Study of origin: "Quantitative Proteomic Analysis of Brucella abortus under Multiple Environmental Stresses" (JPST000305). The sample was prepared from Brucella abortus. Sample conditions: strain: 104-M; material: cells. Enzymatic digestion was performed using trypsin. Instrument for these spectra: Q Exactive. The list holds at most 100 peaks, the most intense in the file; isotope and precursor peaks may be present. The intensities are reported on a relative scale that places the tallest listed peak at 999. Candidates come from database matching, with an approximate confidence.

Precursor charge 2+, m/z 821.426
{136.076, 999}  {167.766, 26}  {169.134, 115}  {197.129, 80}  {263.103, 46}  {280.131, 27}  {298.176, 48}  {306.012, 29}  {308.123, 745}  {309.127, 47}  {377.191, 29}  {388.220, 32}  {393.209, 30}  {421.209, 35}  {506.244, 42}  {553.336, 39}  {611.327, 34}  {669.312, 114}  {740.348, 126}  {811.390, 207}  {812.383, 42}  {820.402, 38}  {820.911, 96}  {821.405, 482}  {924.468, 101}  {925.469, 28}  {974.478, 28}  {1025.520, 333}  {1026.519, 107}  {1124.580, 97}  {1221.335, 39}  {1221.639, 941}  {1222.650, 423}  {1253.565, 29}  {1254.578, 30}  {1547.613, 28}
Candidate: SGYLPVTLAAYEETK
Chance of being right: 0.99
Could also be: nothing close
Mods: none; Molecular formula: C75H116N16O25; Cleavages seen: 9 of 14; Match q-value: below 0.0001; Organism: Brucella abortus; Precursor neutral mass: 1640.837 Da
Interpreted peaks: 506.244: y(4); 669.312: y(5); 740.348: y(6); 811.390: y(7); 924.468: y(8); 1025.520: y(9); 1124.580: y(10); 1221.639: y(11); 611.327: y(11)^2+; 308.123: b(3); 421.209: b(4); 280.131: a(3); 169.134: int PV-CO; 197.129: int PV; 298.176: int PVT; 553.336: int PVTLAA; 136.076: imm(Y); 309.127: b(3) iso1; 925.469: y(8) iso1; 1026.519: y(9) iso1; 1222.650: y(11) iso1